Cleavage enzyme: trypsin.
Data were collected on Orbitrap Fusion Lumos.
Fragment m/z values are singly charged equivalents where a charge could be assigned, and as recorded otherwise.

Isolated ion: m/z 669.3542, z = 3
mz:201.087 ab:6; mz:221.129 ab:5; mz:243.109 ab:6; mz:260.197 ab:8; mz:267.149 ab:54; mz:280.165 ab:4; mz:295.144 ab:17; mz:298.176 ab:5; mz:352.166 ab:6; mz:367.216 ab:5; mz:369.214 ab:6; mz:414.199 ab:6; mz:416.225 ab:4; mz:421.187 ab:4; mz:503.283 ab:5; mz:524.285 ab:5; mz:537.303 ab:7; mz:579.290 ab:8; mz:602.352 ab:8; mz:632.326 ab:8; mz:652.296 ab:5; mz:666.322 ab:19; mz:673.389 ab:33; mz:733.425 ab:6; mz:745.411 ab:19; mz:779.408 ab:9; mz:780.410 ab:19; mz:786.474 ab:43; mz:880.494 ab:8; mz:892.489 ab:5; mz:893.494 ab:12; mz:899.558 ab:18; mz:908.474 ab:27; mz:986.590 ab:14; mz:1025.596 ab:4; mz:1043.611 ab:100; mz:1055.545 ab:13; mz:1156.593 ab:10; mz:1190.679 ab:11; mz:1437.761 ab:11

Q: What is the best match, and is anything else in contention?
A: AEPTVAPALTFYLENEIK, 99%

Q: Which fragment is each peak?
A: [(260.197, "y2+"), (503.283, "y4+"), (632.326, "y5+"), (745.411, "y6+"), (908.474, "y7+"), (1055.545, "y8+"), (1156.593, "y9+"), (1437.761, "y12+"), (201.087, "b2+")]

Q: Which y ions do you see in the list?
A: y2, y4, y5, y6, y7, y8, y9 and y12.